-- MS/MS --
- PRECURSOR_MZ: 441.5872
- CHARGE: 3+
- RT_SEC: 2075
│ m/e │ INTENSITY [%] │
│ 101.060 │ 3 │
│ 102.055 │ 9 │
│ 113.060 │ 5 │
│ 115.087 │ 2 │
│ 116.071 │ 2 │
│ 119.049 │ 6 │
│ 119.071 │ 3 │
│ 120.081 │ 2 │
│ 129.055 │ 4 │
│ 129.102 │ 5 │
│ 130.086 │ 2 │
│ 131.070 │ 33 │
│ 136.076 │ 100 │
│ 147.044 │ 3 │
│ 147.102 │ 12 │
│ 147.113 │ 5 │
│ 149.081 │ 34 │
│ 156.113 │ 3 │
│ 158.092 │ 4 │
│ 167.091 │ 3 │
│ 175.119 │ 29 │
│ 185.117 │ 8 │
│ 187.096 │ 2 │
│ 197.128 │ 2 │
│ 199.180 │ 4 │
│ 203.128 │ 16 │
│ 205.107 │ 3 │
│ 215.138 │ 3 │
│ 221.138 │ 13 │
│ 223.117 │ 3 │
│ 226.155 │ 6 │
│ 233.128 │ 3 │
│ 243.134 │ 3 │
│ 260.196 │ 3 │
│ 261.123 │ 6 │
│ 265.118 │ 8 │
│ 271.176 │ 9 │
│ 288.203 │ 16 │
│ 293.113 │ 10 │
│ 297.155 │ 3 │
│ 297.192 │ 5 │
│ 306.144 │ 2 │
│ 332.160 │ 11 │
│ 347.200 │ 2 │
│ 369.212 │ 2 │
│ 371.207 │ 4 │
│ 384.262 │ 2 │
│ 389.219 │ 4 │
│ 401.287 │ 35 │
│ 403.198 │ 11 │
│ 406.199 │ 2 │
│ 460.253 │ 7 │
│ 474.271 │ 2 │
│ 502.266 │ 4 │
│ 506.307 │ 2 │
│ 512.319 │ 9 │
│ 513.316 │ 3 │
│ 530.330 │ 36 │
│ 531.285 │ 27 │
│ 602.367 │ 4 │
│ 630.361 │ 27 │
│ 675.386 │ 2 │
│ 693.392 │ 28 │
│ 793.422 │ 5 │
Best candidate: KPYAAVYEIIR
Reliability: very high
PTMs: none
Mass error: +0.3 ppm
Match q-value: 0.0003
Peaks accounted for: imm. E (102.06) | imm. Y (136.08) | y1-NH3 (158.09) | y1 (175.12) | int. EI-CO (215.14) | b2 (226.16) | int. PY-CO (233.13) | int. EI (243.13) | int. PY (261.12) | int. YE-CO (265.12) | y2-NH3 (271.18) | y2 (288.20) | int. YE (293.11) | int. YAA (306.14) | int. PYA (332.16) | y5++ (347.20) | b3-H2O (371.21) | y3-NH3 (384.26) | b3 (389.22) | y3 (401.29) | int. PYAA (403.20) | int. YEI (406.20) | b4 (460.25) | int. PYAAV (502.27) | y4-H2O (512.32) | y4 (530.33) | a6 (602.37) | b6 (630.36) | y5-H2O (675.39) | y5 (693.39) | b7 (793.42)

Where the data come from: Digestion: trypsin. Instrument: Q Exactive HF (fragmentation by HCD).